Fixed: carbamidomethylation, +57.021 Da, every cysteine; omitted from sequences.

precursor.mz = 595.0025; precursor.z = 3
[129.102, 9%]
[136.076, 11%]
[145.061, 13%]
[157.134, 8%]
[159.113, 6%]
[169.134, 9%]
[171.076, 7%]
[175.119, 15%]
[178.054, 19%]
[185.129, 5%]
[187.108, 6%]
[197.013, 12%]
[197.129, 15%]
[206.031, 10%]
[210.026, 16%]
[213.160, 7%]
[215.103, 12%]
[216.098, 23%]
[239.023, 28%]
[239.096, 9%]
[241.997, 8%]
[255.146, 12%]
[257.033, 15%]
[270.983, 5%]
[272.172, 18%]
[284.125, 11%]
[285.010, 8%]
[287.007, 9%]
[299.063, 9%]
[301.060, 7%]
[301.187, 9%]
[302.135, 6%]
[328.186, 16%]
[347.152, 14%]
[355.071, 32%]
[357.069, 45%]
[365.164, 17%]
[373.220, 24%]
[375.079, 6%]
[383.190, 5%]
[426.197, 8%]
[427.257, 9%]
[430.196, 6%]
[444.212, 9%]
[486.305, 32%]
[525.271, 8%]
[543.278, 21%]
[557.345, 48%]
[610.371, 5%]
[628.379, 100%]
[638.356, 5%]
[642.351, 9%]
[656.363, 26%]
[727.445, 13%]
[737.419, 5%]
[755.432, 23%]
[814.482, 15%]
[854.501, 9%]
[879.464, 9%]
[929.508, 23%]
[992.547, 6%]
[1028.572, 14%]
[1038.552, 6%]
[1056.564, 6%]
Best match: SGAIDVLVVDSVAALTPR (confidence 0.99)
Modifications: none
Error: -1.7 ppm
Backbone bonds with an ion: 15 of 17
Measured neutral mass: 1781.986 Da
Stretches of unproven order: S1-G2, I4-D5
Fragment ions: 145.061 b(2), 157.134 AI-CO internal, 159.113 SV-CO internal, 175.119 y(1), 185.129 AI internal, 187.108 SV internal, 213.160 VL internal, 215.103 DV internal, 216.098 b(3), 255.146 y(2)-NH3, 272.172 y(2), 284.125 VDS-H2O internal, 302.135 VDS internal, 328.186 IDV internal, 373.220 y(3), 426.197 b(5)-H2O, 427.257 DVLV internal, 444.212 b(5), 486.305 y(4), 525.271 b(6)-H2O, 543.278 b(6), 557.345 y(5), 610.371 y(6)-H2O, 628.379 y(6), 638.356 b(7)-H2O, 656.363 b(7), 727.445 y(7), 737.419 b(8)-H2O, 755.432 b(8), 814.482 y(8), 854.501 b(9), 929.508 y(9), 1028.572 y(10), 1038.552 b(11)-H2O, 1056.564 b(11)

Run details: Digestion was done with trypsin. Data acquired on Q Exactive.